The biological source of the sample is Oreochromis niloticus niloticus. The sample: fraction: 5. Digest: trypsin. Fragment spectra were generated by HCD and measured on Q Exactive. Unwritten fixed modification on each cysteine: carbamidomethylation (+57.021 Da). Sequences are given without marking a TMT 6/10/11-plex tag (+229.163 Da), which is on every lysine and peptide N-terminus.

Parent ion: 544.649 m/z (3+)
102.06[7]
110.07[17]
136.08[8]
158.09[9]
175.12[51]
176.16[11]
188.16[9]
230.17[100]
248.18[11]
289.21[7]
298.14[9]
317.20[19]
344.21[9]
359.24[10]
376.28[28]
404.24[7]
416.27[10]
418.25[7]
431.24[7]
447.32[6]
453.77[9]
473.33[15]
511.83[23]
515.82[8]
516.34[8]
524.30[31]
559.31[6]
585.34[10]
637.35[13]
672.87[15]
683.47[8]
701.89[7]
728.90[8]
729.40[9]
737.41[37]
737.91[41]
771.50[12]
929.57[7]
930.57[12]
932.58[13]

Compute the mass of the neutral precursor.
1630.925 Da, from (m/z − 1.00728) × 3.

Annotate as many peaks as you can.
| m/z | ion |
|---|---|
| 230.17 | tag ion |
| 175.12 | y(1) |
| 524.30 | b(5) 2+ |
| 672.87 | b(8) 2+ |
| 637.35 | b(7) 2+ |
| 359.24 | y(3) |
| 585.34 | y(5) |
| 158.09 | y(1)-NH3 |
| 298.14 | int. PEA |
| 344.21 | b(1) |
| 102.06 | imm. E |
| 559.31 | b(3) |

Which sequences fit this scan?
* NQSMKPEAIR [99%]